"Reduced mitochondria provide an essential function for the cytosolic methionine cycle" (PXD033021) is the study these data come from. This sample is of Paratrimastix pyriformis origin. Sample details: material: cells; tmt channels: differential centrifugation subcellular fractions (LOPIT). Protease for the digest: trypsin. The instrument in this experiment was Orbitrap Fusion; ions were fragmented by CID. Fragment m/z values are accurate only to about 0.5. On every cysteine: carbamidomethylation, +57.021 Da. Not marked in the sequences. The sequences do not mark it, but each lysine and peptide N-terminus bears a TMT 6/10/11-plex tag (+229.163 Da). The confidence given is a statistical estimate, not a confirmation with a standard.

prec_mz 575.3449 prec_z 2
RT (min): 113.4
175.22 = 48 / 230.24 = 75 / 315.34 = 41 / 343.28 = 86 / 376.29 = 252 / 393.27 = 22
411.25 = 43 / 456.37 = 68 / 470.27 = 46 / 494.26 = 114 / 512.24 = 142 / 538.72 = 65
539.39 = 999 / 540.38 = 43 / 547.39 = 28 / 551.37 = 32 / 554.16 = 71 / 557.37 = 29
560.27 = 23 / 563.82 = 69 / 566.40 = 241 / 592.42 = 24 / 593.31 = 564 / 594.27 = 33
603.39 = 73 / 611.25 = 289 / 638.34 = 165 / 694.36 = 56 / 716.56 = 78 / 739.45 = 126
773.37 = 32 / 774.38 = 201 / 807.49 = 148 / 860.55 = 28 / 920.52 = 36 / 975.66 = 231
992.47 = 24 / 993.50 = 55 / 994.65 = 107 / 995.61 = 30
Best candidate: ILFLGSDR
Confidence in the match: 99%
Next best: nothing close
Modified residues: only the fixed ones; Molecular formula: C50[13C]4H89N12[15N]O14; Monoisotopic mass: 1148.6756 Da; Precursor error: -0.3 ppm; Explained intensity: 23%; Cleavages seen: 6 of 7; Measured neutral mass: 1148.675 Da; Stretches of unproven order: G5-S6
Peak annotations: 566.40 prec-18(2+), 975.66 b7, 807.49 y7, 343.28 b1, 716.56 b4, 603.39 b3, 456.37 b2, 694.36 y6, 175.22 y1, 315.34 a1, 860.55 b6, 547.39 y5